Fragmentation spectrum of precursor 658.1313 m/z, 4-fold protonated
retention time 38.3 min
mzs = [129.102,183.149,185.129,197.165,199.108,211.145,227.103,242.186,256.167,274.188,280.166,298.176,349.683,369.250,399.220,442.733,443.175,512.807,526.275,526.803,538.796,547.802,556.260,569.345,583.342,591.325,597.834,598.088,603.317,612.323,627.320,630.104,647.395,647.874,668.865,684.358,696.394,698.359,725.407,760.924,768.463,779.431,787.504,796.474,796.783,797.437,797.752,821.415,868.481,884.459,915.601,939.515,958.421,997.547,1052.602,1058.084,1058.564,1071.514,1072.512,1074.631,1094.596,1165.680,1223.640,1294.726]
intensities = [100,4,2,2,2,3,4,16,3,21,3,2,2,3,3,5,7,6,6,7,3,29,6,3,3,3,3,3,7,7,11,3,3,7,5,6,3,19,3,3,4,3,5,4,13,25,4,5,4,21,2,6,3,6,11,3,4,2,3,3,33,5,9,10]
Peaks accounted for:
y2 +VR: 274.19
y4 +HD: 526.28
y5 +T: 627.32
y6 +A: 698.36
y6++: 349.68
y8 +SV: 884.46
y8++: 442.73
y9 +L: 997.55
y10 +P: 1094.60
y10++: 547.80
y11 +E: 1223.64
y11++: 612.32
y12++ +I: 668.87
y13++ +L: 725.41
y14++ +A: 760.92
y22+++: 796.78
y22++++: 597.83
b2 +LK: 242.19
b6: 684.36
b7 +L: 797.44
b7++: 399.22
b12++: 647.40
b14++ +IE: 768.46
y10-H2O++: 538.80
y11-H2O++: 603.32
b7-H2O: 779.43
internal PL-CO: 183.15
internal LA: 185.13
internal PE-CO: 199.11
internal PL: 211.15
internal PE: 227.10
internal LAA: 256.17
internal PLS-H2O: 280.17
internal PLS: 298.18
internal LAAL: 369.25
internal PETD: 443.18
internal PETDL: 556.26
y22++++ isotope: 598.09
Top hit: LKPETDLKLAALIEPLSVATHDVR - 99%
Modifications: none
Calculated mass: 2628.4851 Da
Bonds covered: 14 of 23
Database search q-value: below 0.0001
Protein: L-threonine 3-dehydrogenase (Celly_0408, F0RIB7)
Species: Cellulophaga lytica
Precursor neutral mass: 2628.496 Da
Order not shown by the fragments: L1-K2, P3-D6, K8-A10, S17-V18, H21-D22, V23-R24

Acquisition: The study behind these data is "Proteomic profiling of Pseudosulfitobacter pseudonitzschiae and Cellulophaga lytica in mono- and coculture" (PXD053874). The study covers Cellulophaga lytica and Pseudosulfitobacter pseudonitzschiae. The sample: material: cells from agar colonies; medium: RMAR agar (1.2% agar). Digestion was done with trypsin. The instrument in this experiment was Orbitrap Exploris 480; ions were fragmented by HCD.